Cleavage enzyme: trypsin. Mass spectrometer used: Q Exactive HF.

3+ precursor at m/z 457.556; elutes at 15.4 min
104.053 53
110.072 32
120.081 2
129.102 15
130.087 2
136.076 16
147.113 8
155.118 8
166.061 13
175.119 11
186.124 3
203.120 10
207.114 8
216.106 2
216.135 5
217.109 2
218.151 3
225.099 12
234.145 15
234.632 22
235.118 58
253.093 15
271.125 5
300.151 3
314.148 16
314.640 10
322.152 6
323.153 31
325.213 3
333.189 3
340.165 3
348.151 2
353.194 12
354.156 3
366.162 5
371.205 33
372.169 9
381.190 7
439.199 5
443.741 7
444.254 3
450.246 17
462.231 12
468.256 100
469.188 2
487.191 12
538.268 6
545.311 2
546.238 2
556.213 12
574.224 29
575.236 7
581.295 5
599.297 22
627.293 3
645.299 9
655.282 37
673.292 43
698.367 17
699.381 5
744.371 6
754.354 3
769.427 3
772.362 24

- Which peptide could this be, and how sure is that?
  AYHDSVVMPHSK (prob. 99%)

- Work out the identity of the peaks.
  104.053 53 immonium M
110.072 32 immonium H
120.081 2 none
129.102 15 y1-H2O
130.087 2 y1-NH3
136.076 16 immonium Y
147.113 8 y1
155.118 8 none
166.061 13 none
175.119 11 none
186.124 3 none
203.120 10 none
207.114 8 a2
216.106 2 none
216.135 5 y2-H2O
217.109 2 none
218.151 3 none
225.099 12 int HS
234.145 15 y2
234.632 22 y4++
235.118 58 int PH
253.093 15 int HD
271.125 5 none
300.151 3 y5++
314.148 16 none
314.640 10 none
322.152 6 int PHS
323.153 31 none
325.213 3 none
333.189 3 none
340.165 3 none
348.151 2 none
353.194 12 y3-H2O
354.156 3 b3-H2O
366.162 5 int MPH
371.205 33 y3
372.169 9 b3
381.190 7 none
439.199 5 none
443.741 7 none
444.254 3 none
450.246 17 y4-H2O
462.231 12 none
468.256 100 y4
469.188 2 b4-H2O
487.191 12 b4
538.268 6 none
545.311 2 none
546.238 2 none
556.213 12 b5-H2O
574.224 29 b5
575.236 7 none
581.295 5 none
599.297 22 y5
627.293 3 none
645.299 9 a6
655.282 37 b6-H2O
673.292 43 b6
698.367 17 y6
699.381 5 none
744.371 6 a7
754.354 3 b7-H2O
769.427 3 none
772.362 24 b7